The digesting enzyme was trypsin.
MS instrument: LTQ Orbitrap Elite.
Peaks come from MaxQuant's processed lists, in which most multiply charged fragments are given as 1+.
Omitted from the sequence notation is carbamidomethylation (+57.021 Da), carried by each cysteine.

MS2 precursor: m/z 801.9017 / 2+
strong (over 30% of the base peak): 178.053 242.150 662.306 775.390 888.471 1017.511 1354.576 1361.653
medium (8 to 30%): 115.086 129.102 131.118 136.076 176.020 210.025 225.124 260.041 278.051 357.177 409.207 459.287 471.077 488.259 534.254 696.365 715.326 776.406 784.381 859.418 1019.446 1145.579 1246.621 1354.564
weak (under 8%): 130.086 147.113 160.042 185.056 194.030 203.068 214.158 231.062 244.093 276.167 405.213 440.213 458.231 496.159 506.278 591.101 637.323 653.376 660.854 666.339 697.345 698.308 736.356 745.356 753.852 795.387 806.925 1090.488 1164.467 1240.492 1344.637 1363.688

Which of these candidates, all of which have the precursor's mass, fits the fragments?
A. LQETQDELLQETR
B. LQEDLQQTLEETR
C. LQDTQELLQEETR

Option C. b and y ions matched to peaks: 7 for A, 6 for B and 15 for C.

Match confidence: secure, 99%
Fragment assignments:
1361.65 y11
1017.51 y8
242.15 b2
662.31 y5
775.39 y6
888.47 y7
534.25 y4
1145.58 y9
225.12 b2-NH3
357.18 b3
1246.62 y10
715.33 b6
276.17 y2
736.36 y12-H2O++
1344.64 y11-NH3
405.21 y3
244.09 int(QD)
698.31 b6-NH3
745.36 y12++
440.21 b4-H2O
214.16 a2
458.23 b4